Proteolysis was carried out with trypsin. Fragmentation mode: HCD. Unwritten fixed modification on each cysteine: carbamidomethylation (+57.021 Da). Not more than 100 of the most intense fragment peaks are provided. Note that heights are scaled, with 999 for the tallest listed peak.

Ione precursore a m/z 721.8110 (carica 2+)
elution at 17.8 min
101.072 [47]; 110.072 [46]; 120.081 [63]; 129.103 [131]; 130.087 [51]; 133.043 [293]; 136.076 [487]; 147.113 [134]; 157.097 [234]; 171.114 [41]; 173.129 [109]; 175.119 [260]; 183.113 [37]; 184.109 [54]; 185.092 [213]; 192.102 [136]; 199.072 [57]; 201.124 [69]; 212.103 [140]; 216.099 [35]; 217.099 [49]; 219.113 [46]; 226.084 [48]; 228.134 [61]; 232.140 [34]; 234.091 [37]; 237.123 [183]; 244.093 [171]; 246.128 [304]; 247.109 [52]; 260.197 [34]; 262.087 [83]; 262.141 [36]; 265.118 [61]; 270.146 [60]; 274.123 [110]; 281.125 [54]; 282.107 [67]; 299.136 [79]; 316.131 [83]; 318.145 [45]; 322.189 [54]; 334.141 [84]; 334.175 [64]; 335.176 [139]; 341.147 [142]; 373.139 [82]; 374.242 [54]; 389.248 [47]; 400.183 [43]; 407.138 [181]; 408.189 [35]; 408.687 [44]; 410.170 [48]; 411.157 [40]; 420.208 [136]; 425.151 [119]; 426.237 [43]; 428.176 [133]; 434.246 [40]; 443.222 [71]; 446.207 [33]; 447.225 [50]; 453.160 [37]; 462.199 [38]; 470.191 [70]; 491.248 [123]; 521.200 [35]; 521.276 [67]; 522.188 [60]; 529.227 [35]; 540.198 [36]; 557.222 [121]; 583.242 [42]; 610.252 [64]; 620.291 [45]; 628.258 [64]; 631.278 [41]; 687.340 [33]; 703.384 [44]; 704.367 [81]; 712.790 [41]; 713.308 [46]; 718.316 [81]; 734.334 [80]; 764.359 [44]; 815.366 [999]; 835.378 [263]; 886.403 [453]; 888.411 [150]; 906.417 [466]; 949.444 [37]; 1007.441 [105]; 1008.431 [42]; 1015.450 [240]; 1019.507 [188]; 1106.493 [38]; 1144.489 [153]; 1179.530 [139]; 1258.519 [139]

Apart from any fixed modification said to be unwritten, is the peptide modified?
No modifications to list.

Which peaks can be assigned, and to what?
175.119 [y1 +R] | 443.222 [y3 +MH] | 631.278 [y5 +GM] | 718.316 [y6 +S] | 815.366 [y7 +P] | 408.189 [y7(2+)] | 886.403 [y8 +A] | 1015.450 [y9 +E] | 1144.489 [y10 +E] | 1258.519 [y11 +N] | 185.092 [b2 +SP] | 299.136 [b3 +N] | 428.176 [b4 +E] | 557.222 [b5 +E] | 628.258 [b6 +A] | 281.125 [b3-18] | 282.107 [b3-17] | 410.170 [b4-18] | 411.157 [b4-17] | 540.198 [b5-17] | 610.252 [b6-18] | 157.097 [a2] | 400.183 [a4] | 529.227 [a5] | 713.308 [p-17(2+)] | 341.147 [int(PNE)] | 373.139 [int(NEE)] | 470.191 [int(PNEE)] | 110.072 [imm(H)]

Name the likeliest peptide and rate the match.
SPNEEAPSGMMHR (0.99)

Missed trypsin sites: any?
There are none.

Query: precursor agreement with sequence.
Calculation gives m/z 721.8112, hence an error of -0.3 ppm.